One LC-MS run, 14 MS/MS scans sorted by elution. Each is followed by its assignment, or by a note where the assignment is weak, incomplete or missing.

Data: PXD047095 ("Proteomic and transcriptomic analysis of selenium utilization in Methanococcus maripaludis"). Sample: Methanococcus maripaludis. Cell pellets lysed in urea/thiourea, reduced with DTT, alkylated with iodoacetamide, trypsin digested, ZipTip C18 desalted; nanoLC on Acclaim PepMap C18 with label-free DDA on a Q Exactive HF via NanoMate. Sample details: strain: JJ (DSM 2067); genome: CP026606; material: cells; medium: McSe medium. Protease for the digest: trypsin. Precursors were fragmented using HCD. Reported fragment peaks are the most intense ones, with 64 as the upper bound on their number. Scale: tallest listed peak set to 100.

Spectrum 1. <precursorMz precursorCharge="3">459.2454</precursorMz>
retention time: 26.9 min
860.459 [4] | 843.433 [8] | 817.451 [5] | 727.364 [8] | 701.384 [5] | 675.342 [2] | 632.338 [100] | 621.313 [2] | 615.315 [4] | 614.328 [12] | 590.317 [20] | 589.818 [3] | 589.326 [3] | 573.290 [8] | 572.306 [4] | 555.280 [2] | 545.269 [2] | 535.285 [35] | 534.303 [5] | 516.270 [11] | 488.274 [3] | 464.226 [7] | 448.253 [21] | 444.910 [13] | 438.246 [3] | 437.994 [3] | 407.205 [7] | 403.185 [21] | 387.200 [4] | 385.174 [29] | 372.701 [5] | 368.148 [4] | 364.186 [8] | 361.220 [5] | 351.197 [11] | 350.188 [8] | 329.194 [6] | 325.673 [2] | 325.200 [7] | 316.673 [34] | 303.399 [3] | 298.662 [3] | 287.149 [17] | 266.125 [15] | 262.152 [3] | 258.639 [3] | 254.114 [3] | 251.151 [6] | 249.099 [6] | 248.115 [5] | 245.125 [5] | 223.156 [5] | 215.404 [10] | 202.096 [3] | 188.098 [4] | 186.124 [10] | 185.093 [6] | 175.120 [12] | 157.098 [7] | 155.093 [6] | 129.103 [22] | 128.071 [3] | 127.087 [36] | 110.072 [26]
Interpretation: HQHIGK(carb)PSSVSR 45%; alternatively HQHLGK(carb)PSSVSR 45%
Fragment ions, assuming the first: 175.120: y1+ | 262.152: y2+ | 361.220: y3+ | 448.253: y4+ | 535.285: y5+ | 632.338: y6+ | 316.673: y6++ | 860.459: y8+ | 266.125: b2+ | 403.185: b3+ | 202.096: b3++ | 516.270: b4+ | 258.639: b4++ | 573.290: b5+ | 287.149: b5++ | 372.701: b6++ | 245.125: y2-NH3+ | 614.328: y6-H2O+ | 615.315: y6-NH3+ | 843.433: y8-NH3+ | 248.115: b2-H2O+ | 249.099: b2-NH3+ | 385.174: b3-H2O+ | 555.280: b5-H2O+ | 727.364: b6-NH3+ | 364.186: b6-NH3++ | 488.274: a4+ | 157.098: internal PS-CO | 185.093: internal PS | 223.156: internal HI-CO | 251.151: internal HI | 110.072: Imm-H

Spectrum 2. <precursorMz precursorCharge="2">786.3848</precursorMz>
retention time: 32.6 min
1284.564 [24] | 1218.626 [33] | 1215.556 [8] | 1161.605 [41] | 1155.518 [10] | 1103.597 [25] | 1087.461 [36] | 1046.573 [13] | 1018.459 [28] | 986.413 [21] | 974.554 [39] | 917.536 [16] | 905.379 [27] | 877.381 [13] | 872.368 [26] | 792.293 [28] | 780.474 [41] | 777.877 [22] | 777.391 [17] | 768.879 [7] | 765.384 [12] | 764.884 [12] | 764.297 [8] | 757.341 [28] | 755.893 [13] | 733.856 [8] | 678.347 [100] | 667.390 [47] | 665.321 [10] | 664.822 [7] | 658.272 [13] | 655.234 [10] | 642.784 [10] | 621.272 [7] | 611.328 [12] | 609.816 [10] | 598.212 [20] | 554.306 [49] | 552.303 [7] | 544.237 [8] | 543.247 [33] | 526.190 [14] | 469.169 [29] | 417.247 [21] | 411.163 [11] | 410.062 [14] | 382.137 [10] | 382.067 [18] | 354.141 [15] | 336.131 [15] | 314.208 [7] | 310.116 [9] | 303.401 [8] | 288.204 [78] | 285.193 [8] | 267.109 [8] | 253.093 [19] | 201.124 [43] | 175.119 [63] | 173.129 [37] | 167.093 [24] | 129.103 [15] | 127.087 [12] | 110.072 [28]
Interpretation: SEHDEH(cam)LIHEIR 50%; alternatively SEHDE(cam)HLIHEIR 20%
Fragment ions, assuming the first: 175.119: y1+ | 288.204: y2+ | 417.247: y3+ | 554.306: y4+ | 667.390: y5+ | 780.474: y6+ | 974.554: y7+ | 1103.597: y8+ | 552.303: y8++ | 1218.626: y9+ | 609.816: y9++ | 678.347: y10++ | 354.141: b3+ | 469.169: b4+ | 598.212: b5+ | 792.293: b6+ | 905.379: b7+ | 1018.459: b8+ | 1155.518: b9+ | 1284.564: b10+ | 642.784: b10++ | 733.856: y11-H2O++ | 336.131: b3-H2O+ | 764.297: a6+ | 877.381: a7+ | 777.877: precursor-NH3++ | 253.093: internal HD | 267.109: internal EH | 382.137: internal EHD | 110.072: Imm-H

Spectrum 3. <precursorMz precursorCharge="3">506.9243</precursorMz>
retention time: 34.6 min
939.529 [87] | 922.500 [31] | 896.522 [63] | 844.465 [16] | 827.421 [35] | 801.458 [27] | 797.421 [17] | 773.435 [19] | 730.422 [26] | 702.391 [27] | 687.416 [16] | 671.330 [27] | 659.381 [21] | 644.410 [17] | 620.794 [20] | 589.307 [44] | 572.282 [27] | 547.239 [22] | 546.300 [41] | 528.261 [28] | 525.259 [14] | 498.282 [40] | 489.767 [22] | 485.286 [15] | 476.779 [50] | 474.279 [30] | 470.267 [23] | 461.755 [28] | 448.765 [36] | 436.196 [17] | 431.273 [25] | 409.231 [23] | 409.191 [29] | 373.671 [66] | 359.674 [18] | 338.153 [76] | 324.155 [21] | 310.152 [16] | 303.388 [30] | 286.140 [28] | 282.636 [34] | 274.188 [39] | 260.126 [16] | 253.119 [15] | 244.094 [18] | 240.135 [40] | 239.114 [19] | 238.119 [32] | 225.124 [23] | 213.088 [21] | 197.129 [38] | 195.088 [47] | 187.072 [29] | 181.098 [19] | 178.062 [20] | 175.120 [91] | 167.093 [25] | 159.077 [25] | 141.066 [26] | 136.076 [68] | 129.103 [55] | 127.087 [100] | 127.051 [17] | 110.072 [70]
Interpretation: GHNTHQAAIDAK(carb)GR 85%
Fragment ions: 175.120: y1+ | 474.279: y4+ | 589.307: y5+ | 702.391: y6+ | 773.435: y7+ | 844.465: y8+ | 195.088: b2+ | 547.239: b5+ | 338.153: b6++ | 373.671: b7++ | 409.191: b8++ | 572.282: y5-NH3+ | 167.093: a2+ | 110.072: Imm-H

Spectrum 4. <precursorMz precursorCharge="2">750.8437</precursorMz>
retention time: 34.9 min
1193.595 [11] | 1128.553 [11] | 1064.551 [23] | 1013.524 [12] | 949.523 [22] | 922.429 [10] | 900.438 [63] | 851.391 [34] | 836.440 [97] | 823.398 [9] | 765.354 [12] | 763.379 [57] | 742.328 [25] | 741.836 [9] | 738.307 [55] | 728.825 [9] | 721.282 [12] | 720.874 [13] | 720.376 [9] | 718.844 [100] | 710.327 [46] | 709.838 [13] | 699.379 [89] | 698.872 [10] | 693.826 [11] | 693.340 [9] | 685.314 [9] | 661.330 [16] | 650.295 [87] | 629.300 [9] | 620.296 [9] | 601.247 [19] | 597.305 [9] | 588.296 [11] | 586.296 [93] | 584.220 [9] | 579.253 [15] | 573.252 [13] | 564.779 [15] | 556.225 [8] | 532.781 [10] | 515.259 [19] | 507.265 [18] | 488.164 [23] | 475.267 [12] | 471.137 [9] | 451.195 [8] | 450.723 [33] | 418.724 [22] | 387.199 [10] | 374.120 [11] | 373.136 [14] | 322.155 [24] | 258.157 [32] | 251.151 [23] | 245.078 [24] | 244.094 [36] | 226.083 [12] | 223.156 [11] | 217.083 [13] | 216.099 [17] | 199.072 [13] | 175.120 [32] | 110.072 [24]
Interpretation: NEEN(deam)LHIAQEM(ox)R 99%
Fragment ions: 175.120: y1+ | 322.155: y2+ | 451.195: y3+ | 579.253: y4+ | 650.295: y5+ | 763.379: y6+ | 900.438: y7+ | 450.723: y7++ | 1013.524: y8+ | 507.265: y8++ | 1128.553: y9+ | 564.779: y9++ | 629.300: y10++ | 693.826: y11++ | 244.094: b2+ | 373.136: b3+ | 488.164: b4+ | 601.247: b5+ | 738.307: b6+ | 851.391: b7+ | 922.429: b8+ | 258.157: y2-CH4SO+ | 387.199: y3-CH4SO+ | 515.259: y4-CH4SO+ | 586.296: y5-CH4SO+ | 699.379: y6-CH4SO+ | 836.440: y7-CH4SO+ | 418.724: y7-CH4SO++ | 949.523: y8-CH4SO+ | 475.267: y8-CH4SO++ | 1064.551: y9-CH4SO+ | 532.781: y9-CH4SO++ | 1193.595: y10-CH4SO+ | 597.305: y10-CH4SO++ | 620.296: y10-H2O++ | 685.314: y11-NH3++ | 226.083: b2-H2O+ | 471.137: b4-NH3+ | 584.220: b5-NH3+ | 721.282: b6-NH3+ | 216.099: a2+ | 573.252: a5+ | 823.398: a7+ | 718.844: precursor-CH4SO++ | 741.836: precursor-H2O++ | 742.328: precursor-NH3++ | 217.083: internal EN(deam)-CO | 223.156: internal LH-CO | 245.078: internal EN(deam) | 251.151: internal LH | 374.120: internal EEN(deam) | 110.072: Imm-H

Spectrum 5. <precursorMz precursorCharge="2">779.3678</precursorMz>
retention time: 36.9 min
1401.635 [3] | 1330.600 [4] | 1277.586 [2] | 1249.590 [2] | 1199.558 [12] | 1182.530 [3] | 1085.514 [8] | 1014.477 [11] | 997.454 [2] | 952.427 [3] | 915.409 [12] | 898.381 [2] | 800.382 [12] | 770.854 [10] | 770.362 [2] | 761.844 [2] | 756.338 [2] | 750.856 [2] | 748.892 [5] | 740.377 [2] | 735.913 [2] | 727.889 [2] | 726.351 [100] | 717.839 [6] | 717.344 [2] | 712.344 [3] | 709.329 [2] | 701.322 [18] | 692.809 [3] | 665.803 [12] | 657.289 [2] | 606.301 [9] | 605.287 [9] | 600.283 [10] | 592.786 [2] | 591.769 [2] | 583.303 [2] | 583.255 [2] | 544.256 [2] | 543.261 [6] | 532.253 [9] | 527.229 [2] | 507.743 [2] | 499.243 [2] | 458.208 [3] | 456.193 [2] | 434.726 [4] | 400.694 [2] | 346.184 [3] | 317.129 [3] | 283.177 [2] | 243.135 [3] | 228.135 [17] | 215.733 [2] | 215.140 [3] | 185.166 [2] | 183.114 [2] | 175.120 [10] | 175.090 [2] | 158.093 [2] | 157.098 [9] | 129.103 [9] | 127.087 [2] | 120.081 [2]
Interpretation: GVAMNAVDH(cam)PYGGGR 90%
Fragment ions: 175.120: y1+ | 346.184: y4+ | 606.301: y6+ | 800.382: y7+ | 400.694: y7++ | 915.409: y8+ | 458.208: y8++ | 1014.477: y9+ | 507.743: y9++ | 1085.514: y10+ | 543.261: y10++ | 1199.558: y11+ | 600.283: y11++ | 1330.600: y12+ | 665.803: y12++ | 1401.635: y13+ | 701.322: y13++ | 750.856: y14++ | 157.098: b2+ | 228.135: b3+ | 544.256: b6+ | 952.427: b9+ | 158.093: y1-NH3+ | 898.381: y8-NH3+ | 997.454: y9-NH3+ | 1182.530: y11-NH3+ | 591.769: y11-NH3++ | 657.289: y12-NH3++ | 692.809: y13-NH3++ | 456.193: b5-NH3+ | 527.229: b6-NH3+ | 129.103: a2+ | 770.362: precursor-H2O++ | 770.854: precursor-NH3++ | 317.129: internal AMN

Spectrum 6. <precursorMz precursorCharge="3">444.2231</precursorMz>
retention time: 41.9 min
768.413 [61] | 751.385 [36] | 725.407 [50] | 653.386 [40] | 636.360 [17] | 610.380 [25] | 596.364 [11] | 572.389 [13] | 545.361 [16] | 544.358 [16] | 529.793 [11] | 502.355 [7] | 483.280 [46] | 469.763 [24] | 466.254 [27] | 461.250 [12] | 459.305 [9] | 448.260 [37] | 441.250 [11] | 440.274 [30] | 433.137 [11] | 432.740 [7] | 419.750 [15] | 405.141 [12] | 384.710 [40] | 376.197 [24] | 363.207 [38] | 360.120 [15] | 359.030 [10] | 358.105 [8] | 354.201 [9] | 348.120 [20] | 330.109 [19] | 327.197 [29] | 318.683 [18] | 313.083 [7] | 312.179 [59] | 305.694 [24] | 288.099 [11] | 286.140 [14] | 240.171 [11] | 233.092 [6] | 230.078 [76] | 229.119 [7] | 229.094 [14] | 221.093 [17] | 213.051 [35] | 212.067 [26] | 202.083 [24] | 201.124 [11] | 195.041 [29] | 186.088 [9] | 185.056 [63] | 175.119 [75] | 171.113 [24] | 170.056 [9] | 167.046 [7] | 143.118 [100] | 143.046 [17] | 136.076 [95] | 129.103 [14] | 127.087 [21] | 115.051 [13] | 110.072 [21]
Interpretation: DNYGIDGIK(carb)HR 90%
Fragment ions: 175.119: y1+ | 312.179: y2+ | 483.280: y3+ | 596.364: y4+ | 653.386: y5+ | 327.197: y5++ | 768.413: y6+ | 384.710: y6++ | 441.250: y7++ | 469.763: y8++ | 230.078: b2+ | 466.254: y3-NH3+ | 636.360: y5-NH3+ | 318.683: y5-NH3++ | 751.385: y6-NH3+ | 376.197: y6-NH3++ | 432.740: y7-NH3++ | 461.250: y8-NH3++ | 212.067: b2-H2O+ | 213.051: b2-NH3+ | 433.137: b4-NH3+ | 202.083: a2+ | 143.118: internal GI-CO | 171.113: internal GI | 201.124: internal ID-CO | 221.093: internal YG | 229.119: internal ID | 286.140: internal GID | 110.072: Imm-H | 136.076: Imm-Y

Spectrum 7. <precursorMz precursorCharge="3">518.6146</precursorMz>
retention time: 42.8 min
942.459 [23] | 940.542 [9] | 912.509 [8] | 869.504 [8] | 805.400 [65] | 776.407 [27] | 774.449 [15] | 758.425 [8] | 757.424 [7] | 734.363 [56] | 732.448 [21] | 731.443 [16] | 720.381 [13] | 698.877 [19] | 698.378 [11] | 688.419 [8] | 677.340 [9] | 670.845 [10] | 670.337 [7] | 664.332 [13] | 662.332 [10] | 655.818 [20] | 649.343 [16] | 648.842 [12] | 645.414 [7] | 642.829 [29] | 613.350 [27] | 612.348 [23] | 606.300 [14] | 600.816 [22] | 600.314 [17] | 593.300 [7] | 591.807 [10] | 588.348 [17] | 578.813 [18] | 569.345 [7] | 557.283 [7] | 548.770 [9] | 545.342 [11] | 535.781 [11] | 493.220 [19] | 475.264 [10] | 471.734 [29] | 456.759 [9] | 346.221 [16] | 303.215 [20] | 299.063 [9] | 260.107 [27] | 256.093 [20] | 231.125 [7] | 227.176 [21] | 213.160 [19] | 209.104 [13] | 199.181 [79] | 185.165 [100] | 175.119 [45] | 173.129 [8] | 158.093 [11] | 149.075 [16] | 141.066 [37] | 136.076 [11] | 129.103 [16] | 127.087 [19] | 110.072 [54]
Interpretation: IIVDK(carb)HAGAISAC(cam)R 75%; alternatively (carb)-IIVDKHAGAISAC(cam)R 5%
Fragment ions, assuming the first: 175.119: y1+ | 493.220: y4+ | 606.300: y5+ | 677.340: y6+ | 734.363: y7+ | 805.400: y8+ | 942.459: y9+ | 471.734: y9++ | 557.283: y10++ | 664.332: y12++ | 227.176: b2+ | 158.093: y1-NH3+ | 548.770: y10-NH3++ | 655.818: y12-NH3++ | 199.181: a2+ | 110.072: Imm-H

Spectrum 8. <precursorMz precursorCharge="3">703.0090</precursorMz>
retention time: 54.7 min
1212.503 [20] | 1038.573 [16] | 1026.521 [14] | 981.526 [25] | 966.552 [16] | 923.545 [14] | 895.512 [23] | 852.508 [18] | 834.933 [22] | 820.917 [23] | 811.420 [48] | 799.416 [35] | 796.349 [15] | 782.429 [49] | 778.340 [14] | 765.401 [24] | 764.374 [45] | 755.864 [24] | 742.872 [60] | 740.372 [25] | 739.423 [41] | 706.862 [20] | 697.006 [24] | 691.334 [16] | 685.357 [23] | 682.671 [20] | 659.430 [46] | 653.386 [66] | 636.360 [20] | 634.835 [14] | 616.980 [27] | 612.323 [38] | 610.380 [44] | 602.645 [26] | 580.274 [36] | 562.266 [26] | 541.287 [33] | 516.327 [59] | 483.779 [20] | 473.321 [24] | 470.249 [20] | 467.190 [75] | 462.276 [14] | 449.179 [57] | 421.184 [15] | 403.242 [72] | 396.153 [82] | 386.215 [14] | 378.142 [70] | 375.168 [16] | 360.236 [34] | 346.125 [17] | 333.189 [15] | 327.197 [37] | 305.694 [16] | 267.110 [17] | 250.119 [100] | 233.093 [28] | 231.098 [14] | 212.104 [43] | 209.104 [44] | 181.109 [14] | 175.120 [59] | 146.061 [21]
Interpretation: unassigned

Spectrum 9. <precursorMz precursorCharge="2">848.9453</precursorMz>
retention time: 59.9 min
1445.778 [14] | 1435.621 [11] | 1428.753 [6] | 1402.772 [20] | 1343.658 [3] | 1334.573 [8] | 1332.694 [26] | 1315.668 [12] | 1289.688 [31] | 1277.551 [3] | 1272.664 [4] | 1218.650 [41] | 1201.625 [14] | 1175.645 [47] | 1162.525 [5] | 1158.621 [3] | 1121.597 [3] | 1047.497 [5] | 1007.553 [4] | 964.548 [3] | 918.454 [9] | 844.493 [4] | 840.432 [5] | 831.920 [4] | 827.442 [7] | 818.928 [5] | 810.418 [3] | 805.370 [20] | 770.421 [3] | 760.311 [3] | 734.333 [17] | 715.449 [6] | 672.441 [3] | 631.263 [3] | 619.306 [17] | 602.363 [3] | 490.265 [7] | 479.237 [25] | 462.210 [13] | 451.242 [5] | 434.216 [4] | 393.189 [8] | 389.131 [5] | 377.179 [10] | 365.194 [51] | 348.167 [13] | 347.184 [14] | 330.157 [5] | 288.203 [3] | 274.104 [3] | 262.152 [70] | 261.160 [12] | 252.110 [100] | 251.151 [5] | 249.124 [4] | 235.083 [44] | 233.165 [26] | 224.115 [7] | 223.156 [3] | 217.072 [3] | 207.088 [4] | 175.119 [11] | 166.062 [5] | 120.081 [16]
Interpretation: NHLNPNYELE(cam)KLR 40%; alternatively NHLNPNYELEK(cam)LR 35%
Fragment ions, assuming the first: 175.119: y1+ | 288.203: y2+ | 602.363: y4+ | 715.449: y5+ | 844.493: y6+ | 1007.553: y7+ | 1121.597: y8+ | 1218.650: y9+ | 1332.694: y10+ | 1445.778: y11+ | 252.110: b2+ | 365.194: b3+ | 479.237: b4+ | 1201.625: y9-NH3+ | 1315.668: y10-NH3+ | 1428.753: y11-NH3+ | 235.083: b2-NH3+ | 347.184: b3-H2O+ | 348.167: b3-NH3+ | 462.210: b4-NH3+ | 224.115: a2+ | 451.242: a4+ | 840.432: precursor-NH3++ | 223.156: internal HL-CO | 251.151: internal HL

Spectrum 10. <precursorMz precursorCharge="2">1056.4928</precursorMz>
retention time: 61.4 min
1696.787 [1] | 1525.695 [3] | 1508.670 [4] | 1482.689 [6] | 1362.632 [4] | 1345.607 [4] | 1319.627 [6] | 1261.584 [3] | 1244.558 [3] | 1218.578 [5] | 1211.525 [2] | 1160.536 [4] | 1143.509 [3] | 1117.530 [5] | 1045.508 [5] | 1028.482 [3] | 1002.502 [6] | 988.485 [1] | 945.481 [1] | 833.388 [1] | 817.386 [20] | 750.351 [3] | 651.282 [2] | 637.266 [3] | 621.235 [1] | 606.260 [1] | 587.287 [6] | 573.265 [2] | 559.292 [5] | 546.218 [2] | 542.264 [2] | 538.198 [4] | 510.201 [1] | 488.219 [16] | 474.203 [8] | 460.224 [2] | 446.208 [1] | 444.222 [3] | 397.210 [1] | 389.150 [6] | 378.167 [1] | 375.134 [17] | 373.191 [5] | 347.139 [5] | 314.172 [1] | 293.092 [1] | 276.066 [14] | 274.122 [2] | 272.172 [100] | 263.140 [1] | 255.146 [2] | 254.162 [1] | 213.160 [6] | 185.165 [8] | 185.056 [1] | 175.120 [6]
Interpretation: unassigned

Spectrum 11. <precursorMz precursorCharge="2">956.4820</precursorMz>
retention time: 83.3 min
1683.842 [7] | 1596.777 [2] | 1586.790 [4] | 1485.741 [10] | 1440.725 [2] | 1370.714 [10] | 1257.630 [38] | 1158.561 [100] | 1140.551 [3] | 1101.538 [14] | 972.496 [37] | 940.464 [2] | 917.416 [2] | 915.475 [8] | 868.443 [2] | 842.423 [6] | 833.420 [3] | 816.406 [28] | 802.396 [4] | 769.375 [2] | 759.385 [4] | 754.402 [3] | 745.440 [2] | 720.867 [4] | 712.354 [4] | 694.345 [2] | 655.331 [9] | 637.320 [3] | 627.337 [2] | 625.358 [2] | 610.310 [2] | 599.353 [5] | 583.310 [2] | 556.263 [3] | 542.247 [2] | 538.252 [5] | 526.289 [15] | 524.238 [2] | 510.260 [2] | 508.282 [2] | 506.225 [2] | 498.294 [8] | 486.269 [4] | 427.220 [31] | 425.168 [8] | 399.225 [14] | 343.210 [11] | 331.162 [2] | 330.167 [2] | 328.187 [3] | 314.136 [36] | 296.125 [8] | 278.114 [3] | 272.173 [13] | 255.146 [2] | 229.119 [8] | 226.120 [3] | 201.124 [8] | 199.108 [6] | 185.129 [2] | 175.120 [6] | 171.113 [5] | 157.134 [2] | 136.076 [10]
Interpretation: VEPTDLVGEGVGC(cam)LE(me)APR 90%
Fragment ions: 175.120: y1+ | 272.173: y2+ | 343.210: y3+ | 486.269: y4+ | 599.353: y5+ | 759.385: y6+ | 816.406: y7+ | 915.475: y8+ | 972.496: y9+ | 1101.538: y10+ | 1158.561: y11+ | 1257.630: y12+ | 1370.714: y13+ | 1485.741: y14+ | 1586.790: y15+ | 1683.842: y16+ | 842.423: y16++ | 229.119: b2+ | 427.220: b4+ | 542.247: b5+ | 655.331: b6+ | 754.402: b7+ | 940.464: b9+ | 255.146: y2-NH3+ | 1140.551: y11-H2O+ | 833.420: y16-H2O++ | 524.238: b5-H2O+ | 637.320: b6-H2O+ | 201.124: a2+ | 399.225: a4+ | 627.337: a6+ | 171.113: internal PT-CO | 199.108: internal PT | 296.125: internal PTD-H2O | 314.136: internal PTD | 328.187: internal DLV | 330.167: internal TDL | 526.289: internal PTDLV | 583.310: internal PTDLVG

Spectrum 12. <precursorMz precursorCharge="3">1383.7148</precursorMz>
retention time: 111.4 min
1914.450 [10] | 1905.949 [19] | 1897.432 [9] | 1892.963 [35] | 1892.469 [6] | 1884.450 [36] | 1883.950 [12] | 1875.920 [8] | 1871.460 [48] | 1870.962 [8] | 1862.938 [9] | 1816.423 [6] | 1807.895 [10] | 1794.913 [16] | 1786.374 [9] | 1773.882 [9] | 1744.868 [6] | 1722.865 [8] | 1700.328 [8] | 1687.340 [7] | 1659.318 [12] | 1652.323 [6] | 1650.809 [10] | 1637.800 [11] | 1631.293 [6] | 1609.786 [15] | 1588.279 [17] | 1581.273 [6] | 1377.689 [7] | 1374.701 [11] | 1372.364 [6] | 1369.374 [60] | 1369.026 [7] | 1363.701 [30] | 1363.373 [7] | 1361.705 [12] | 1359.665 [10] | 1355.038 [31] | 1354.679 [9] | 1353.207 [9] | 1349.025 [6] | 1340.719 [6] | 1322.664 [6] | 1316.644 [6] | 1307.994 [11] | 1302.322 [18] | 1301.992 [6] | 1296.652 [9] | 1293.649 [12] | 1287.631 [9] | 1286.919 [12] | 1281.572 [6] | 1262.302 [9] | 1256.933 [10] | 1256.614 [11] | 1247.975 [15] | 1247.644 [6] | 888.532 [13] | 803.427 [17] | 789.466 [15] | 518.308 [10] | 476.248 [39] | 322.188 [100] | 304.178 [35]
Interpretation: no confident match

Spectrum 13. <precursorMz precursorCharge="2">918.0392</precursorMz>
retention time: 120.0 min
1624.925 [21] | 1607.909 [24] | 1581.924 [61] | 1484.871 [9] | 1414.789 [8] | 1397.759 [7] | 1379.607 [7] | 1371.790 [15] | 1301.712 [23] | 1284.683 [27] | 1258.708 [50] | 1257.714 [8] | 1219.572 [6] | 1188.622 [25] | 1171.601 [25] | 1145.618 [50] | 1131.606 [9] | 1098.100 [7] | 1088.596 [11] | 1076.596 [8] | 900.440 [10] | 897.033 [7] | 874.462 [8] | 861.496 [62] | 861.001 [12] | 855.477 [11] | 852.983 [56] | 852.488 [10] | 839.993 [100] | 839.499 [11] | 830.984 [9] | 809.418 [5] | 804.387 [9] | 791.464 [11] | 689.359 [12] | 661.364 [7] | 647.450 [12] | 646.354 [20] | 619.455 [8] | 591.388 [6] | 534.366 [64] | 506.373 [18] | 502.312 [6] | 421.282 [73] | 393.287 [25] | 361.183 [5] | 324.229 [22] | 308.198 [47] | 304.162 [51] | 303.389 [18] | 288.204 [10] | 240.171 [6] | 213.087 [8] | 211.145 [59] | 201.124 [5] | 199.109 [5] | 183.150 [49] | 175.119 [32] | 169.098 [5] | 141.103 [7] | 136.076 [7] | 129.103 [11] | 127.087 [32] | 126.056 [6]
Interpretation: IPPLILGTILDKVNE(co2)R 75%
Fragment ions: 175.119: y1+ | 689.359: y5+ | 804.387: y6+ | 1131.606: y9+ | 1188.622: y10+ | 1301.712: y11+ | 1414.789: y12+ | 1624.925: y14+ | 861.496: y15++ | 211.145: b2+ | 308.198: b3+ | 421.282: b4+ | 534.366: b5+ | 647.450: b6+ | 830.984: b15++ | 900.440: y7-NH3+ | 1171.601: y10-NH3+ | 1284.683: y11-NH3+ | 1397.759: y12-NH3+ | 1607.909: y14-NH3+ | 852.488: y15-H2O++ | 852.983: y15-NH3++ | 183.150: a2+ | 393.287: a4+ | 506.373: a5+ | 619.455: a6+ | 324.229: internal PLI | 591.388: internal PPLILG

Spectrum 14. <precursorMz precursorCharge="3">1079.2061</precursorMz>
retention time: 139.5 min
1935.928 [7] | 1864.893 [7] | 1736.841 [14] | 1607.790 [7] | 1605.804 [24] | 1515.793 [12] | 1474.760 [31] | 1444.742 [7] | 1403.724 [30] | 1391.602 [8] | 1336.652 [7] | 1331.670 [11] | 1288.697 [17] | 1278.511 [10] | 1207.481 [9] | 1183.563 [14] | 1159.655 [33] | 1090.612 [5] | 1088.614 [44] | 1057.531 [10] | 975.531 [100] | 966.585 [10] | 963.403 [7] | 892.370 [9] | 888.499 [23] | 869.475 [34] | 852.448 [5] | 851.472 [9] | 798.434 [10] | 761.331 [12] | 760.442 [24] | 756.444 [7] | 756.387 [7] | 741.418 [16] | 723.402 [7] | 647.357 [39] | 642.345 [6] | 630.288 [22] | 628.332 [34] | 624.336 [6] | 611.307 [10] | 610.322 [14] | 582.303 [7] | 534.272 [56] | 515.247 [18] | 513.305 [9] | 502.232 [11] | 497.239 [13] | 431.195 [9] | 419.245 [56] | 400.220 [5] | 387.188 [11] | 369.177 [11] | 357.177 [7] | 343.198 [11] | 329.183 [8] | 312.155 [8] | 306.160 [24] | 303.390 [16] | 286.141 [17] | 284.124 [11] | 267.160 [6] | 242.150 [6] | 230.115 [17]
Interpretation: DAVTQILGAPADFAQMMADEAISQILDLMR as its M+1 isotope 99%
Fragment ions: 306.160: y2+ | 419.245: y3+ | 534.272: y4+ | 647.357: y5+ | 760.442: y6+ | 888.499: y7+ | 975.531: y8+ | 1088.614: y9+ | 1159.655: y10+ | 1288.697: y11+ | 1403.724: y12+ | 1474.760: y13+ | 1605.804: y14+ | 1736.841: y15+ | 1864.893: y16+ | 1935.928: y17+ | 1183.563: y21++ | 286.141: b3+ | 387.188: b4+ | 515.247: b5+ | 628.332: b6+ | 741.418: b7+ | 798.434: b8+ | 869.475: b9+ | 369.177: b4-H2O+ | 497.239: b5-H2O+ | 610.322: b6-H2O+ | 611.307: b6-NH3+ | 723.402: b7-H2O+ | 851.472: b9-H2O+ | 852.448: b9-NH3+ | 230.115: internal TQ | 242.150: internal QI | 284.124: internal PAD | 329.183: internal VTQ | 343.198: internal TQI | 400.220: internal AVTQ | 431.195: internal PADF | 502.232: internal PADFA | 630.288: internal PADFAQ